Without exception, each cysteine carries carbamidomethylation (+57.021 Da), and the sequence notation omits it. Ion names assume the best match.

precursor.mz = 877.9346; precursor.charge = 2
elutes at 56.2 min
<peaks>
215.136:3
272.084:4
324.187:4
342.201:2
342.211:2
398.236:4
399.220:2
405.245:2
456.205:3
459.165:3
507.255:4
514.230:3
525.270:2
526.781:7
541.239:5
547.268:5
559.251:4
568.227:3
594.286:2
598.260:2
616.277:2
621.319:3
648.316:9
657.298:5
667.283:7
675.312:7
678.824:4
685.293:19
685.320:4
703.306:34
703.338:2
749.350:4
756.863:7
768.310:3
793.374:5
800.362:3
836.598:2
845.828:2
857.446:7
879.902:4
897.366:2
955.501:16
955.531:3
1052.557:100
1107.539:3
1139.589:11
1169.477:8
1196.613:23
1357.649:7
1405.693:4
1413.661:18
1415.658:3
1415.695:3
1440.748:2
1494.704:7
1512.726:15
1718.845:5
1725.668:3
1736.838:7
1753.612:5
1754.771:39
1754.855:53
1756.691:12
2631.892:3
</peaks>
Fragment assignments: [(547.268, "y5"), (648.316, "y6 +T"), (955.501, "y9 +PPL"), (1052.557, "y10 +P"), (526.781, "y10²⁺"), (1139.589, "y11 +S"), (1196.613, "y12 +G"), (678.824, "y13²⁺ +C"), (1413.661, "y14 +G"), (1512.726, "y15 +V"), (756.863, "y15²⁺"), (342.201, "b3 +EIV"), (399.220, "b4 +G"), (559.251, "b5 +C"), (616.277, "b6 +G"), (703.306, "b7 +S"), (800.362, "b8 +P"), (1107.539, "b11 +PPL"), (1494.704, "y15-H2O"), (324.187, "b3-H2O"), (541.239, "b5-H2O"), (598.260, "b6-H2O"), (685.293, "b7-H2O"), (215.136, "a2"), (675.312, "a7"), (1754.855, "precursor"), (405.245, "int PPPL"), (621.319, "int PPPLTD")]
Leading candidate: EIVGCGSPPPLTDGDIK (90%) or ELVGCGSPPPLTDGDIK (10%)
Leucine and isoleucine cannot be told apart here.
PTMs: only the fixed ones
Elemental formula: C75H123N19O27S
Calculated monoisotopic mass: 1753.8557 Da
Intensity explained: 67%
Backbone bonds with an ion: 9 of 16
Observed mass: 1753.855 Da

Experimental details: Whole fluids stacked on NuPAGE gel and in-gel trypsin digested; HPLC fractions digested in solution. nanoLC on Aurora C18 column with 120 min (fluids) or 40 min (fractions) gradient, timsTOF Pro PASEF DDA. Proteolysis was carried out with trypsin. The instrument was timsTOF Pro.